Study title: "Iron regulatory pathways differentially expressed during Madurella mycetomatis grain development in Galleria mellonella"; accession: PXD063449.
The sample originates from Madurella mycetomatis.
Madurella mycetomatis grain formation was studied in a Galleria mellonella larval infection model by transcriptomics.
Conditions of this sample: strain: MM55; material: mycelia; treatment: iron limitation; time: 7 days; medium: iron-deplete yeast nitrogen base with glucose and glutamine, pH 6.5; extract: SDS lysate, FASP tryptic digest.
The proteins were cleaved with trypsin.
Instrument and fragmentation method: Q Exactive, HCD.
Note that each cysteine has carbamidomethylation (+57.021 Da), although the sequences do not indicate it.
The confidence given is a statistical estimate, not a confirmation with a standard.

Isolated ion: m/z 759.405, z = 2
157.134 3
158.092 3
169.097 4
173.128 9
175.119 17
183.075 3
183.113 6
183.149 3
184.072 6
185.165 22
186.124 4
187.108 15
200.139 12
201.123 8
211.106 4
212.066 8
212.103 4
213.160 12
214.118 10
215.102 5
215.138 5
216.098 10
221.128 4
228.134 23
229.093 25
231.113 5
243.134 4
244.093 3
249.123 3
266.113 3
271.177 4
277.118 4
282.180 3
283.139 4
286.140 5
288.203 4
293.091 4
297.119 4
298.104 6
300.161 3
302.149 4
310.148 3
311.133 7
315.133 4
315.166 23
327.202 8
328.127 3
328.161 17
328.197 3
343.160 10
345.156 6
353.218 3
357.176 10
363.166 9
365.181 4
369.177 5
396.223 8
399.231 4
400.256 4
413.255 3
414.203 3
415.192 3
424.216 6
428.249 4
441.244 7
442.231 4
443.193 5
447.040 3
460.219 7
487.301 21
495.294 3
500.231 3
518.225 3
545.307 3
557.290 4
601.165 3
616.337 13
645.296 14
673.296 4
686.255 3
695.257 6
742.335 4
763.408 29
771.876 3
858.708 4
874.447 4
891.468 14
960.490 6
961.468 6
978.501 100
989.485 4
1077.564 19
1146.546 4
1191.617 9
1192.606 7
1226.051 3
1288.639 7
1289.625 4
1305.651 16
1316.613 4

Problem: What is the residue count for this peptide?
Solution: 13 residues long.

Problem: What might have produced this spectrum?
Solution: LVNNVSQFEAQIR
Assignment confidence: 0.99
Other possibilities: none in contention

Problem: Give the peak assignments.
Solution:
| m/z | ion |
|---|---|
| 175.119 | y1+ |
| 288.203 | y2+ |
| 487.301 | y4+ |
| 616.337 | y5+ |
| 763.408 | y6+ |
| 891.468 | y7+ |
| 978.501 | y8+ |
| 1077.564 | y9+ |
| 1191.617 | y10+ |
| 1305.651 | y11+ |
| 213.160 | b2+ |
| 327.202 | b3+ |
| 441.244 | b4+ |
| 158.092 | y1-NH3+ |
| 271.177 | y2-NH3+ |
| 399.231 | y3-NH3+ |
| 874.447 | y7-NH3+ |
| 960.490 | y8-H2O+ |
| 961.468 | y8-NH3+ |
| 1288.639 | y11-NH3+ |
| 424.216 | b4-NH3+ |
| 185.165 | a2+ |
| 169.097 | int. VS-H2O |
| 186.124 | int. VN-CO |
| 187.108 | int. VS |
| 214.118 | int. VN |
| 216.098 | int. SQ |
| 229.093 | int. NN |
| 249.123 | int. FE-CO |
| 277.118 | int. FE |
| 315.166 | int. VSQ |
| 328.161 | int. VNN |
| 345.156 | int. SQF-H2O |
| 363.166 | int. SQF |
| 415.192 | int. NNVS |
| 442.231 | int. EAQI |

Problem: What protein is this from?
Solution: Elongation factor 1-alpha (MMYC01_207694, A0A175VWA8), residues 588 to 600.

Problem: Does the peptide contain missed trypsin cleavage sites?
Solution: It has none.